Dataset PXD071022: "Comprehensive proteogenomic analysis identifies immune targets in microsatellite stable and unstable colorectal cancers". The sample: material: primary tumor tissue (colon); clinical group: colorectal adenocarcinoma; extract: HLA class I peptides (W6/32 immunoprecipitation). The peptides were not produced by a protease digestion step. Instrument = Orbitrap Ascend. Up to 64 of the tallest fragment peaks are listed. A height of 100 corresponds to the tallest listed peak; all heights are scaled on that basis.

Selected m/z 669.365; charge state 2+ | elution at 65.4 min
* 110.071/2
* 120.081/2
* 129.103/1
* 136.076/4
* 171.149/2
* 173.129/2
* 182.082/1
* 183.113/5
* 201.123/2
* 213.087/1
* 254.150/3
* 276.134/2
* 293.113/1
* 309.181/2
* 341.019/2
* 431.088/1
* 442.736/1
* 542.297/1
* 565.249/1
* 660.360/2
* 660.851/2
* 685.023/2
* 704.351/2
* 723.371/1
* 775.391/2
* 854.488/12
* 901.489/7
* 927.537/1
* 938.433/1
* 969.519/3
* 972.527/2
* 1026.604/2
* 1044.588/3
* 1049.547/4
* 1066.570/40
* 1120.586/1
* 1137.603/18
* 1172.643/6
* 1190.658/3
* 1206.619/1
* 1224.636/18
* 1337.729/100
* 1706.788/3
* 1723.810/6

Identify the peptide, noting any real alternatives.
ISAPDKRIYQF [99%]

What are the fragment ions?
  120.081 imm(F)
  136.076 imm(Y)
  173.129 a2
  183.113 b2-H2O
  201.123 b2
  213.087 internal PD
  254.150 b3-H2O
  276.134 y2-H2O
  660.360 parent-H2O^2
  660.851 parent-NH3^2
  854.488 y6
  969.519 y7
  1044.588 b9
  1049.547 y8-NH3
  1066.570 y8
  1120.586 y9-NH3
  1137.603 y9
  1172.643 b10
  1206.619 y10-H2O
  1224.636 y10
  1337.729 parent

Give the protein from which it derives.
Src kinase-associated phosphoprotein 2 (SKAP2, O75563), residues 189 to 199.

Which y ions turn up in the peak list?
y6, y7, y8, y9 and y10.

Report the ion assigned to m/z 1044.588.
m/z 1044.588, ion b9, the first 9 residues (ISAPDKRIY), charge 1+.

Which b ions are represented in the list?
b2, b9 and b10.